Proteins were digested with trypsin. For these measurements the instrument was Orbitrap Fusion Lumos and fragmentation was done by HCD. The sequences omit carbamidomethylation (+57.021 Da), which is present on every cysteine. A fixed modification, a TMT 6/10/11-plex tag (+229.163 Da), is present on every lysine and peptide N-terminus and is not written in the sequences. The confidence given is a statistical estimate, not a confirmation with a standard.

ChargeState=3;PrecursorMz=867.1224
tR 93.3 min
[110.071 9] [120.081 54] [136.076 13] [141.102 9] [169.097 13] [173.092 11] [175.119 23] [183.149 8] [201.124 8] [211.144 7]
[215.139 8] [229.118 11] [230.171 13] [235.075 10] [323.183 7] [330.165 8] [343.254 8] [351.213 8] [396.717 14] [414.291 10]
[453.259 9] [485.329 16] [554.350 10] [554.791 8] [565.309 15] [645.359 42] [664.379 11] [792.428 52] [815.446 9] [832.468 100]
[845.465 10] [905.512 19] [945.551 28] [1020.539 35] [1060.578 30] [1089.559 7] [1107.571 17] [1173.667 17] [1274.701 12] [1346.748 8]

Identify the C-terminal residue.
R (arginine).

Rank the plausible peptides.
LAACFLDSM(ox)ATLDIPAVGYGIR
Confidence in the match: confident, 99%
Competing matches: none found

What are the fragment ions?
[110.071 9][?] [120.081 54][F immonium] [136.076 13][Y immonium] [141.102 9][int. PA-CO] [169.097 13][int. PA] [173.092 11][int. AT] [175.119 23][y1+] [183.149 8][int. IP-CO] [201.124 8][int. LD-CO] [211.144 7][int. IP]
[215.139 8][int. TL] [229.118 11][int. LD] [230.171 13][intact tag] [235.075 10][int. SM(ox)] [323.183 7][?] [330.165 8][int. TLD] [343.254 8][b1+] [351.213 8][?] [396.717 14][?] [414.291 10][b2+]
[453.259 9][?] [485.329 16][b3+] [554.350 10][?] [554.791 8][?] [565.309 15][y5+] [645.359 42][b4+] [664.379 11][y6+] [792.428 52][b5+] [815.446 9][y8-NH3+] [832.468 100][y8+]
[845.465 10][?] [905.512 19][b6+] [945.551 28][y9+] [1020.539 35][b7+] [1060.578 30][y10+] [1089.559 7][b8-H2O+] [1107.571 17][b8+] [1173.667 17][y11+] [1274.701 12][y12+] [1346.748 8][?]